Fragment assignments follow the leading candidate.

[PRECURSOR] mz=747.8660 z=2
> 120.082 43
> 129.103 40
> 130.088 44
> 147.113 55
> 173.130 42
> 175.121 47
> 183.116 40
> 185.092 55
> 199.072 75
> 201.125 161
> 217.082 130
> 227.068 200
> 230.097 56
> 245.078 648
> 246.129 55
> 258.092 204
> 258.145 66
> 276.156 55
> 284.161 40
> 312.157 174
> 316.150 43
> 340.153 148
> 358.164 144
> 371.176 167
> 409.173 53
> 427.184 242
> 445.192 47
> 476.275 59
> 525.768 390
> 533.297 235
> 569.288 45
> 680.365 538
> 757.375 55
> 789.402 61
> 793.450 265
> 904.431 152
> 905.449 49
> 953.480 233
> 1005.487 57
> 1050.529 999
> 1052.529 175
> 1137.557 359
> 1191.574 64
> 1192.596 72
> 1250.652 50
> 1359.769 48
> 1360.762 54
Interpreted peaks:
147.113 y_1+ +K
276.156 y_2+ +E
476.275 y_4+ +SI
533.297 y_5+ +G
680.365 y_6+ +F
793.450 y_7+ +I
953.480 y_8+ +C[+57.0215]
1050.529 y_9+ +P
525.768 y_9++
1137.557 y_10+ +S
569.288 y_10++
1250.652 y_11+ +I
245.078 b_2+ +ED
358.164 b_3+ +I
445.192 b_4+ +S
129.103 y_1-H2O+
130.088 y_1-NH3+
258.145 y_2-H2O+
227.068 b_2-H2O+
340.153 b_3-H2O+
427.184 b_4-H2O+
217.082 a_2+
173.130 internal IS-CO
185.092 internal SP
201.125 internal IS
230.097 internal PC[+57.0215]-CO
258.092 internal PC[+57.0215]
316.150 internal DIS
371.176 internal PC[+57.0215]I
120.082 imm F
Candidate: EDISPC[+57.0215]IFGSIEK
Match confidence: firm, 99%
Alternatives: none found
Mods: carbamidomethylation on C6
Elemental formula: C65H103N15O23S
Calculated monoisotopic mass: 1493.7072 Da
Precursor error: +6.9 ppm
Bonds covered: 10 of 12
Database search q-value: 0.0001
Precursor neutral mass: 1493.717 Da
Residues whose order the peaks leave open: E1-D2, S10-I11

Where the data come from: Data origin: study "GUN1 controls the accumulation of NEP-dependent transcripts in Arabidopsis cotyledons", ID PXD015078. Species of origin: Arabidopsis thaliana. Sample details: strain: Col-0; genotype: wild type; material: seedlings (cotyledons); treatment: none (no lincomycin); time: 6 days after sowing; extract: soluble protein fraction. Digestion enzyme: trypsin. Instrument used: Q Exactive.